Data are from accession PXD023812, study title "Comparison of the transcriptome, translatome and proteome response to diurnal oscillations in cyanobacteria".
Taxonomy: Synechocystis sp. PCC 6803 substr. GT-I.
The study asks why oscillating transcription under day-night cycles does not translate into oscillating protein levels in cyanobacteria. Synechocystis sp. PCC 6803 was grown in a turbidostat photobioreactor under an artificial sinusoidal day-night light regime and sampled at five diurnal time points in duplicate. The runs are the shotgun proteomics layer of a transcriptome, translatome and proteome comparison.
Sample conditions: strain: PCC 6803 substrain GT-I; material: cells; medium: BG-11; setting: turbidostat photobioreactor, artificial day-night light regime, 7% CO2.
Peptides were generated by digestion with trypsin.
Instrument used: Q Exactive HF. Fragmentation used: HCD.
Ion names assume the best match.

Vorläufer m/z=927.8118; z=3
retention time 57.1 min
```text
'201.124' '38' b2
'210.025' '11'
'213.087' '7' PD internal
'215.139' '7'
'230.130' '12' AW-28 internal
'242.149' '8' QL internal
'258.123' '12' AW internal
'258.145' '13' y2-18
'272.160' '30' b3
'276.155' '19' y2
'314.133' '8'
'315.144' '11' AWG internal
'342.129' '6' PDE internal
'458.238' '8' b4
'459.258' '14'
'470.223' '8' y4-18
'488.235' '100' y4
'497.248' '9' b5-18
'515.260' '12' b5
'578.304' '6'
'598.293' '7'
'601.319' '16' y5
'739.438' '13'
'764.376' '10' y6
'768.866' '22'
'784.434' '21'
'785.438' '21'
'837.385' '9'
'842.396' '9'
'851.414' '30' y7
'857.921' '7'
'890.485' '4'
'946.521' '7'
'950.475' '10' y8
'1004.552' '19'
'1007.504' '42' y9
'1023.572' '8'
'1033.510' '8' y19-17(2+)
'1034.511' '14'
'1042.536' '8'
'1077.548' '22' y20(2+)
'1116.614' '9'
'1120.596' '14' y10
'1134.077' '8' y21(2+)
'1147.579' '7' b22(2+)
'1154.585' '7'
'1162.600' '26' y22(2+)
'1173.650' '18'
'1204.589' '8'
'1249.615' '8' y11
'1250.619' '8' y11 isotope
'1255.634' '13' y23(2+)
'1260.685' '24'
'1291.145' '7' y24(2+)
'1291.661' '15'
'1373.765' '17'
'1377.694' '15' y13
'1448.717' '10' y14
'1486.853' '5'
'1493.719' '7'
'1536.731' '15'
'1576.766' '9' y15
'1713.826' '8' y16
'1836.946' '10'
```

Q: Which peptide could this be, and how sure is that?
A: SIAWGIAQQLHQAGAEIGVSYLPDEK
Chance of being right: 0.99

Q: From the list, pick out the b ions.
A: b2, b3, b4, b5 and b22.

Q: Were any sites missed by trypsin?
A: No.

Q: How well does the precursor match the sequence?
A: Computed m/z 927.8117, giving +0.1 ppm error.

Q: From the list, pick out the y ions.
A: y2, y4, y5, y6, y7, y8, y9, y10, y11, y13, y14, y15, y16, y20, y21, y22, y23 and y24.